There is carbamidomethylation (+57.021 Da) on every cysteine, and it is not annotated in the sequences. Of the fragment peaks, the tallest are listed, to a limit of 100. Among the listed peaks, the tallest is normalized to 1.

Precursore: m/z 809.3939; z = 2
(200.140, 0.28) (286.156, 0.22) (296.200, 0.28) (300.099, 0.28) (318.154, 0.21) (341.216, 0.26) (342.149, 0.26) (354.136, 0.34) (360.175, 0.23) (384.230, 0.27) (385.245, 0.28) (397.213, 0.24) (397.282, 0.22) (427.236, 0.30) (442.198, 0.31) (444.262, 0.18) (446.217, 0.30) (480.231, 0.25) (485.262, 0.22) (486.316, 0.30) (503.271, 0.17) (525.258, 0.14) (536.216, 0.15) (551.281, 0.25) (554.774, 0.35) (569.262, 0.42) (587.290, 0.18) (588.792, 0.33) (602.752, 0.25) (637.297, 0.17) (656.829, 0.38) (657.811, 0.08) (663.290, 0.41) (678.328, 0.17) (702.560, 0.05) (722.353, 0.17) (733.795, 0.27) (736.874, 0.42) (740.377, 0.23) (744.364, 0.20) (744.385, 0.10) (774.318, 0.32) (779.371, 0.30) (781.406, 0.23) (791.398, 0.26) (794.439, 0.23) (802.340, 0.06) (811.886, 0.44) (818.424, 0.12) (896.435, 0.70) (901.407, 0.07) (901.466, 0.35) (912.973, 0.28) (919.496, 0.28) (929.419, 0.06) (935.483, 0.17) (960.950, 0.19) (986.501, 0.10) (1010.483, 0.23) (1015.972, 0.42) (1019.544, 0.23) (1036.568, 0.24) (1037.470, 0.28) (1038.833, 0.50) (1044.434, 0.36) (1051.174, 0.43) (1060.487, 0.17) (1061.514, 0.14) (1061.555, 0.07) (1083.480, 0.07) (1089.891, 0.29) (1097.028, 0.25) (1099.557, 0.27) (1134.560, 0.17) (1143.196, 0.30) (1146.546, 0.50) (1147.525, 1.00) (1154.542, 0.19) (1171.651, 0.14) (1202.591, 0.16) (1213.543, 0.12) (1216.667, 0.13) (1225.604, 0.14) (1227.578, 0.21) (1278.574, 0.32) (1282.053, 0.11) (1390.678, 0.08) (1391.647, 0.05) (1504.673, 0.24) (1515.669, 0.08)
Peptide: INIMSYDLVN[Deamidated]GYSK [tentative]
Neutral mass: 1616.773 Da
Ions assigned: 200.140 [a2] | 341.216 [b3] | 397.213 [y3] | 569.262 [y5] | 722.353 [b6] | 781.406 [y7] | 896.435 [y8] | 1146.546 [y10] | 1147.525 [b10-NH3] | 1390.678 [y12] | 1504.673 [y13]

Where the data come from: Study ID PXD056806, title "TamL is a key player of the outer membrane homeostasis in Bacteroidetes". Material from Flavobacterium johnsoniae was analysed. Enzyme: trypsin. Mass spectrometer: timsTOF Pro.